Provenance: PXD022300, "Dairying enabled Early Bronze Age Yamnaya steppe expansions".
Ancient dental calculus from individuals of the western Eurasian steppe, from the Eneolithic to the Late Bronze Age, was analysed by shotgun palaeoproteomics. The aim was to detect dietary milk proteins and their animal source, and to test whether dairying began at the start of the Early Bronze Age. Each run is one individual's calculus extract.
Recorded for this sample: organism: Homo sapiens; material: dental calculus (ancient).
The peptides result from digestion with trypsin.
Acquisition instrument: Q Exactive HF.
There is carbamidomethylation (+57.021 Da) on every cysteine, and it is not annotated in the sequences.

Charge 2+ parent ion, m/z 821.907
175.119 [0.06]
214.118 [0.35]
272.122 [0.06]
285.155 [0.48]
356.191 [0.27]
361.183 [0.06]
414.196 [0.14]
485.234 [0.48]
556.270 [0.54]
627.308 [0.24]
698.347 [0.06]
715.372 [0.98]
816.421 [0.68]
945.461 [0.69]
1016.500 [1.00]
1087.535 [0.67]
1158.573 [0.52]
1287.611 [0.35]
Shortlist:
- AAAAAAAAEQ(deam)QSSNGPVK [65%]
- AAAAAAAEAQ(deam)QSSNGPVK [15%]
- AAAAAAAAEQQSSN(deam)GPVK [10%]
Peaks accounted for for the first candidate:
214.118	b3+
272.122	int. AAE
285.155	b4+
356.191	b5+
698.347	b9+
816.421	y8+
945.461	y9+
1287.611	y13+